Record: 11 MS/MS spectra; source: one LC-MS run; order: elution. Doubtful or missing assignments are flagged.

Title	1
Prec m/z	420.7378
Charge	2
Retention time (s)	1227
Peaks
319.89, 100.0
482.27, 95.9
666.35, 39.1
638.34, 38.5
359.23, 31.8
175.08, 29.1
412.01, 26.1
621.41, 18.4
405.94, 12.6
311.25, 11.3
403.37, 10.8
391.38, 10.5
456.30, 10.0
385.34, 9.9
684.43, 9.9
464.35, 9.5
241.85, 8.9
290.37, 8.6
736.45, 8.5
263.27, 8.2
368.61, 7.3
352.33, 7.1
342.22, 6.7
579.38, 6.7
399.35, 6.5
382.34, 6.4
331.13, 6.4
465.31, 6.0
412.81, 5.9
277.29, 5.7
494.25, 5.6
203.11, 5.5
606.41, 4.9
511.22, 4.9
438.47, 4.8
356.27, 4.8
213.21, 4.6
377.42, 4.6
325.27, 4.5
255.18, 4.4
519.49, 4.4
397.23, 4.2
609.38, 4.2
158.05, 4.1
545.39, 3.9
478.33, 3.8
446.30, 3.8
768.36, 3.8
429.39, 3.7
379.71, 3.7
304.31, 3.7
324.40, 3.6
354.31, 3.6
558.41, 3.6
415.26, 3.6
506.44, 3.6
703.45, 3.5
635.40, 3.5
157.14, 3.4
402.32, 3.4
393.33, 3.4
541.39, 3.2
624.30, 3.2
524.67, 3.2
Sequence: SDRPPLR
ID confidence: 0.85
Annotation: 157.14 = y1-H2O, 158.05 = y1-NH3, 175.08 = y1 or a2, 203.11 = b2, 241.85 = y4(2+), 319.89 = y5(2+), 331.13 = a3, 342.22 = b3-NH3, 359.23 = b3, 385.34 = y3, 412.01 = prec-H2O(2+), 456.30 = b4, 482.27 = y4, 621.41 = y5-NH3, 638.34 = y5, 666.35 = b6, 736.45 = y6-NH3

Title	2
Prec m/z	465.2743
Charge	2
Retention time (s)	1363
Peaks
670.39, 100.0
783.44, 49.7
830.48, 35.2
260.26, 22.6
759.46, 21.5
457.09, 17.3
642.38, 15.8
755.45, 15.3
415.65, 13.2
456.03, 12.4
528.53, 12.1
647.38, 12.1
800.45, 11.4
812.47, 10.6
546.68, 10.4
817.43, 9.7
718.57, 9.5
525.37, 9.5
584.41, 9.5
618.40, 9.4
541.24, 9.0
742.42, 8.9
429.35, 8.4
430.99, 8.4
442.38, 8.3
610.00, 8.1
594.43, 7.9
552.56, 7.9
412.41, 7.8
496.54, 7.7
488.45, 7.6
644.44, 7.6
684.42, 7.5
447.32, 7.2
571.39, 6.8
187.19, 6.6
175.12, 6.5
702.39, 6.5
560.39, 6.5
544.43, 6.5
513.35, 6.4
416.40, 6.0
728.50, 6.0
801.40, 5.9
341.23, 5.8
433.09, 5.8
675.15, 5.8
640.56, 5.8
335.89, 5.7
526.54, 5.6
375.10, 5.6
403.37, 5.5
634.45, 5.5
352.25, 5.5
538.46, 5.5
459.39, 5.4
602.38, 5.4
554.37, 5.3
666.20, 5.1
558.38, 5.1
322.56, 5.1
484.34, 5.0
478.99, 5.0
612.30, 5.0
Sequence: VADRVELK
ID confidence: 0.95
Annotation: 260.26 = y2, 442.38 = b4, 513.35 = a5, 541.24 = b5, 642.38 = a6, 644.44 = y5, 670.39 = b6, 742.42 = y6-NH3, 755.45 = a7, 759.46 = y6, 783.44 = b7, 812.47 = y7-H2O, 830.48 = y7

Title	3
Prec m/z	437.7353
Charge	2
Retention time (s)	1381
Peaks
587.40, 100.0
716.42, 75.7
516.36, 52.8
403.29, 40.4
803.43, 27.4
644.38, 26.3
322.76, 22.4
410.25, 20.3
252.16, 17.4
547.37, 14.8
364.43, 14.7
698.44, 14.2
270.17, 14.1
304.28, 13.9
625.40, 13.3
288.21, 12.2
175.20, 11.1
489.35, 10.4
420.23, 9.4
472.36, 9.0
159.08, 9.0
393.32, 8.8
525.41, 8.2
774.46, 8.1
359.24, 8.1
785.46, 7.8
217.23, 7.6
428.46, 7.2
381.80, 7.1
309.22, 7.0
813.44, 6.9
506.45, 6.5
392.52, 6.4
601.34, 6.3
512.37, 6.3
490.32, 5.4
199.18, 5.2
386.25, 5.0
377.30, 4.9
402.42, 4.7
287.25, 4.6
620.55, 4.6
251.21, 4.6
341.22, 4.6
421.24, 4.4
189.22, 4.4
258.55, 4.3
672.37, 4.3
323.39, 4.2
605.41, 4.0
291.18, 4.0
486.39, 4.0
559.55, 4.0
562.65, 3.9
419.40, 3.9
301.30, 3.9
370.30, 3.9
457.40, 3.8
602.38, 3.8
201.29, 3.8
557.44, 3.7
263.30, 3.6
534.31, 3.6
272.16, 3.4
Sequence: ASEALVER
ID confidence: 0.98
Annotation: 159.08 = b2, 175.20 = y1, 270.17 = b3-H2O, 287.25 = y2-NH3, 288.21 = b3, 304.28 = y2, 341.22 = b4-H2O, 359.24 = b4, 386.25 = y3-NH3, 393.32 = y7-H2O(2+), 403.29 = y3, 472.36 = b5, 516.36 = y4, 587.40 = y5, 672.37 = a7, 698.44 = y6-H2O, 716.42 = y6, 785.46 = y7-H2O, 803.43 = y7

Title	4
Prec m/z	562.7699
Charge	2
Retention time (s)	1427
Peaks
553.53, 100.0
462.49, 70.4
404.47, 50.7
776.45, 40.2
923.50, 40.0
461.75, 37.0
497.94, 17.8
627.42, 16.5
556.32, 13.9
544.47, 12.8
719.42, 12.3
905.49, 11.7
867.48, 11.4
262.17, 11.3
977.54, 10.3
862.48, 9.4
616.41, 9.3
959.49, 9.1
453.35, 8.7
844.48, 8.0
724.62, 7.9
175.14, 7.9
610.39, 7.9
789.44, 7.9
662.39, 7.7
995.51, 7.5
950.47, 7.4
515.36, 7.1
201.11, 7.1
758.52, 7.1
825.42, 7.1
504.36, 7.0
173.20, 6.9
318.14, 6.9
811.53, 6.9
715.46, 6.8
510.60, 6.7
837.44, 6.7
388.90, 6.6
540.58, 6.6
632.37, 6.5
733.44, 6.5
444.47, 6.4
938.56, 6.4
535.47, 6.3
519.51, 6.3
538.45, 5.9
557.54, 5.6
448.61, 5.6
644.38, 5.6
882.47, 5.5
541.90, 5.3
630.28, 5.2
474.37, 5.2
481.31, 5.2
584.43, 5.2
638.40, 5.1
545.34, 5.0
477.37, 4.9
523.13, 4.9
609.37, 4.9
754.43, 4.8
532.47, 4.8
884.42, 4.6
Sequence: SDDYAERLR
ID confidence: 0.95
Annotation: 318.14 = b3, 404.47 = y6(2+), 444.47 = y3, 461.75 = y7(2+), 481.31 = b4, 553.53 = prec-H2O(2+), 556.32 = y4-NH3, 627.42 = y5-NH3, 644.38 = y5, 789.44 = y6-H2O, 837.44 = b7, 905.49 = y7-NH3, 950.47 = b8

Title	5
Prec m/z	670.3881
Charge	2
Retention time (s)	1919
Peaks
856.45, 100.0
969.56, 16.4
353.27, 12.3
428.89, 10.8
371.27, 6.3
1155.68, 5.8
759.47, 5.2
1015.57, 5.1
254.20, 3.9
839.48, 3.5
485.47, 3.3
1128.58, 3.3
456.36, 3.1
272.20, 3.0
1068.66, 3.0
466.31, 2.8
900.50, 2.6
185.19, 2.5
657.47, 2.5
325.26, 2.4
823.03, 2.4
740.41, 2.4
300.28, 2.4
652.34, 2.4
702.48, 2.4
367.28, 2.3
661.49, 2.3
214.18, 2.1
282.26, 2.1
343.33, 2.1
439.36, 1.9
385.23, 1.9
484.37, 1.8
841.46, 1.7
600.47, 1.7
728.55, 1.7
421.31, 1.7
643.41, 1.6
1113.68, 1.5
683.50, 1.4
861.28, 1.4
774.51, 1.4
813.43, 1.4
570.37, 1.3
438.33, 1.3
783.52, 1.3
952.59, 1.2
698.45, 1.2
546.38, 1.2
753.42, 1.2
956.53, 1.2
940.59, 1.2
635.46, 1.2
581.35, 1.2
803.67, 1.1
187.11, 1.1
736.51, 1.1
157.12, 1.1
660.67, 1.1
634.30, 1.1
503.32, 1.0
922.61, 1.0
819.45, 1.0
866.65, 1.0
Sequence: ALSVLPGGVNSAVR
ID confidence: 0.98
Annotation: 185.19 = b2, 254.20 = b3-H2O, 272.20 = b3, 343.33 = a4, 353.27 = b4-H2O, 371.27 = b4, 428.89 = y9(2+), 456.36 = a5, 466.31 = b5-H2O, 485.47 = y10(2+), 661.49 = prec-H2O(2+), 702.48 = y7, 759.47 = y8, 839.48 = y9-NH3, 856.45 = y9, 969.56 = y10, 1068.66 = y11, 1155.68 = y12

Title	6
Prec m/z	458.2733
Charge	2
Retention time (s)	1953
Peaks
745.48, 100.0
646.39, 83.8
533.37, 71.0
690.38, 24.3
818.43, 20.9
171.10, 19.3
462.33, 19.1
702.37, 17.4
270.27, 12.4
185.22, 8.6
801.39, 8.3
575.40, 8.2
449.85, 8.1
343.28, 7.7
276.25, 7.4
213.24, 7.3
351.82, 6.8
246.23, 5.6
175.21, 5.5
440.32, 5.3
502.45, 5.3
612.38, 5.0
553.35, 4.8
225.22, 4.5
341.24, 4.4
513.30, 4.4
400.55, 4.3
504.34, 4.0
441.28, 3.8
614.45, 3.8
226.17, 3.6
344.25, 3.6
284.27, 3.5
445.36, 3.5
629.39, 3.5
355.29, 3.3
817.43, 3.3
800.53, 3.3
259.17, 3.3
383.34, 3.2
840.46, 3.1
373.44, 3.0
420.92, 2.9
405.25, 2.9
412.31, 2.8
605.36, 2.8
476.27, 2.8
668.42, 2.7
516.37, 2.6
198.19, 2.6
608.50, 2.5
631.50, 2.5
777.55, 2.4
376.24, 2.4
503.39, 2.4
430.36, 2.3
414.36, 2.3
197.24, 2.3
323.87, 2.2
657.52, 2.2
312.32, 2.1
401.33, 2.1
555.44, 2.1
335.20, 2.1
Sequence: AVVLAWTR
ID confidence: 0.95
Annotation: 171.10 = b2, 175.21 = y1, 259.17 = y2-NH3, 270.27 = b3, 276.25 = y2, 383.34 = b4, 462.33 = y3, 516.37 = y4-NH3, 533.37 = y4, 629.39 = y5-NH3, 646.39 = y5, 745.48 = y6

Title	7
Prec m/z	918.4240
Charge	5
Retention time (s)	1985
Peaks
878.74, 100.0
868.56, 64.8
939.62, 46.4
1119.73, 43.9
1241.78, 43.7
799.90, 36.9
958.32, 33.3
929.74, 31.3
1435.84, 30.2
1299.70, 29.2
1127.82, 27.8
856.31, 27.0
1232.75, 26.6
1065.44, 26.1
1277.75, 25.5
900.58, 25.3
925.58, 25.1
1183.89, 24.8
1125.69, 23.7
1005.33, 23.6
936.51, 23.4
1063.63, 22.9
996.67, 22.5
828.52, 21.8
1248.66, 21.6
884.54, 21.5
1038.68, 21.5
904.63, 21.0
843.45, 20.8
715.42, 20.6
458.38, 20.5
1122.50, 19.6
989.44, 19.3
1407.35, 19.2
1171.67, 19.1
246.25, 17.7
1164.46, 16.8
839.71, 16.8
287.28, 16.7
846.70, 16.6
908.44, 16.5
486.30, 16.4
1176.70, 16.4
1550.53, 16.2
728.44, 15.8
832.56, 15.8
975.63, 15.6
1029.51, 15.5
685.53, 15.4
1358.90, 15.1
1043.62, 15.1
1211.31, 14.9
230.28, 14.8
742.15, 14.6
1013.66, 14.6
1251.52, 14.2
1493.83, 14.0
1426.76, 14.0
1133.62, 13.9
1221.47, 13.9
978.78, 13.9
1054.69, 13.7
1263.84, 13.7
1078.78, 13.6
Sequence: no peptide assigned

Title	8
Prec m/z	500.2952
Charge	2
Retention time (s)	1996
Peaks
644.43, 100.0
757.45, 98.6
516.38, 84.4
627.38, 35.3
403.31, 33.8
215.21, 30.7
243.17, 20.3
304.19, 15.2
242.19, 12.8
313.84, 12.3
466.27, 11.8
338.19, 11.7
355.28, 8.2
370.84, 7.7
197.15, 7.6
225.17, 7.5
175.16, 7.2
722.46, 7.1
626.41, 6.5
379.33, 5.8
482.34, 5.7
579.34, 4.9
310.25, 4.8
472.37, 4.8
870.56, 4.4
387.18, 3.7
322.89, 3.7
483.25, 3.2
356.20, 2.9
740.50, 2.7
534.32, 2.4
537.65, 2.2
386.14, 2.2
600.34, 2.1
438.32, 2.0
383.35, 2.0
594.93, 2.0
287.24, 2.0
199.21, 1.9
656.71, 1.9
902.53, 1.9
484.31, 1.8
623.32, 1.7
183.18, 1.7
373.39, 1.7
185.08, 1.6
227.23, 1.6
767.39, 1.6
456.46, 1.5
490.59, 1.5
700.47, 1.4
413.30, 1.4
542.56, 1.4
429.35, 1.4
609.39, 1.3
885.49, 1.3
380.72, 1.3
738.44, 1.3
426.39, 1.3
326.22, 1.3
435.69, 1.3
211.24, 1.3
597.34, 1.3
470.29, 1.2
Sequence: ELLQLVER
ID confidence: 0.99
Annotation: 175.16 = y1, 215.21 = a2, 225.17 = b2-H2O, 243.17 = b2, 304.19 = y2, 313.84 = y5-H2O(2+), 322.89 = y5(2+), 338.19 = b3-H2O, 356.20 = b3, 379.33 = y6(2+), 386.14 = y3-NH3, 403.31 = y3, 466.27 = b4-H2O, 516.38 = y4, 579.34 = b5-H2O, 626.41 = y5-H2O, 627.38 = y5-NH3, 644.43 = y5, 740.50 = y6-NH3, 757.45 = y6, 870.56 = y7

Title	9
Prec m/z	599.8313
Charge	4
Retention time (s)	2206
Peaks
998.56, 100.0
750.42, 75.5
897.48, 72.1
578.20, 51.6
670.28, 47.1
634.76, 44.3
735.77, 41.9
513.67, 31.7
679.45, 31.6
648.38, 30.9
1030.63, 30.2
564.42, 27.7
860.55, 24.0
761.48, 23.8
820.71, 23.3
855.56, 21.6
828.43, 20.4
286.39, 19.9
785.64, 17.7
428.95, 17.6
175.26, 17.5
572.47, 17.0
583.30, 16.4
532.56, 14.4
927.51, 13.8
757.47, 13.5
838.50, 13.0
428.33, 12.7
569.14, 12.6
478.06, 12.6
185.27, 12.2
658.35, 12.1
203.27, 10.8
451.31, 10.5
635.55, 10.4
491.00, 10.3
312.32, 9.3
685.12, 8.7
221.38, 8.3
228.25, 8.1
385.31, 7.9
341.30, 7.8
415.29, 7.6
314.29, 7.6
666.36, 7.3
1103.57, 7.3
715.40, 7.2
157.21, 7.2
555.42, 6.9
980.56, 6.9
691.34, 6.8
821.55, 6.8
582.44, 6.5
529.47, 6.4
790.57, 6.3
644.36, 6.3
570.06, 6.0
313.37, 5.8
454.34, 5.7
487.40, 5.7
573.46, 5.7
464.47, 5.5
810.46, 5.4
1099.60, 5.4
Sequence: IAEDTGAVAVMALEAVPADIRKR
ID confidence: 0.99
Annotation: 175.26 = y1, 185.27 = b2, 314.29 = b3, 428.33 = y7(2+), 478.06 = y8(2+), 491.00 = y13(3+), 513.67 = y9(2+), 555.42 = y4-NH3, 572.47 = y4, 573.46 = y4 13C, 578.20 = y10(2+), 634.76 = y11(2+), 658.35 = b7, 670.28 = y12(2+), 735.77 = y13(2+), 757.47 = b8, 810.46 = b9-H2O, 820.71 = y15(2+), 828.43 = b9, 838.50 = y7-NH3, 855.56 = y7, 927.51 = b10

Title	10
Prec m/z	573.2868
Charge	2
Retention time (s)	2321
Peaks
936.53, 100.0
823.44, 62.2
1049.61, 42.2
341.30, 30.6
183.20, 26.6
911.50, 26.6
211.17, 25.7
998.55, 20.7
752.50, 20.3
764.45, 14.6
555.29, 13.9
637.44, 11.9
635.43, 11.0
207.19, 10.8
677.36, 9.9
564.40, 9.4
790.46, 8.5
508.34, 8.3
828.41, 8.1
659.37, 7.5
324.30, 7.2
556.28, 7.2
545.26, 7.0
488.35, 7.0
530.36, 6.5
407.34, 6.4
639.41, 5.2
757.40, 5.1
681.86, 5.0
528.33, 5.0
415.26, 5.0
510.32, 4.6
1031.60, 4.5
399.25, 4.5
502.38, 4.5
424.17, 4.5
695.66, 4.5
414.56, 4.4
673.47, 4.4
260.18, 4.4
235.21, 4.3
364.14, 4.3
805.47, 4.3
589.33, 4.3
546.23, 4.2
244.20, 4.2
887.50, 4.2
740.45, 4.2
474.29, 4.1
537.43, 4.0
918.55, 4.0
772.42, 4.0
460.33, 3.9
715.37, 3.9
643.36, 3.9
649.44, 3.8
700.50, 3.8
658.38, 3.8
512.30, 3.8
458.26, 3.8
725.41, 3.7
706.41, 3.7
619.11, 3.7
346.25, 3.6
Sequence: FSFEFFPPK
ID confidence: 0.98
Annotation: 207.19 = a2, 235.21 = b2, 244.20 = y2, 324.30 = y3-NH3, 341.30 = y3, 364.14 = b3-H2O, 488.35 = y4, 564.40 = prec-H2O(2+), 635.43 = y5, 658.38 = b5, 764.45 = y6, 805.47 = b6, 911.50 = y7, 998.55 = y8

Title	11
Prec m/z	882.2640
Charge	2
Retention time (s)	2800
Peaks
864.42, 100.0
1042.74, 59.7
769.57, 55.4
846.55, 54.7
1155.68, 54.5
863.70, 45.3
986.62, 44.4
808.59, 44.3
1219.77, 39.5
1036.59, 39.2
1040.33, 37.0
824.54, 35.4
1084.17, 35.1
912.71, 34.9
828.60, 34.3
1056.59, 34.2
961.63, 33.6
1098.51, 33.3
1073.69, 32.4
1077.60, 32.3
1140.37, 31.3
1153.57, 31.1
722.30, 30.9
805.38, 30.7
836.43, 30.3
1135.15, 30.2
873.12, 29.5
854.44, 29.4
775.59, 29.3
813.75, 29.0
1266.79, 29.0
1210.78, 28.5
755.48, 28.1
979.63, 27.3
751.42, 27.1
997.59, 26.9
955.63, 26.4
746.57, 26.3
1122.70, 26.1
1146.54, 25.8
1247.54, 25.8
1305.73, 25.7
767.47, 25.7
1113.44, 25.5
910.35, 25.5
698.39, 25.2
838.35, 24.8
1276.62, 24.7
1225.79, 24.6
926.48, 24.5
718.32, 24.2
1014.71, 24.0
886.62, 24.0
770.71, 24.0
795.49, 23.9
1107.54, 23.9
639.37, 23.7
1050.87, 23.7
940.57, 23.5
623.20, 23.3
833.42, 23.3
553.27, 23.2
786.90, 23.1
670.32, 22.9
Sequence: unassigned

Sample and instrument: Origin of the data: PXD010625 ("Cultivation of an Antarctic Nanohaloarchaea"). Sample conditions: run type: fraction series; organism: Candidatus Nanohaloarchaeum antarcticus with Halorubrum lacusprofundi (enrichment co-culture); material: cells (whole cell protein extract); extract: SDS-PAGE gel slice, in-gel trypsin digest; fraction: gel slice below 52 kDa. Cleavage enzyme: trypsin. Mass spectrometer: Orbitrap Fusion Lumos. MS2 resolution: low (0.5 m/z tolerance).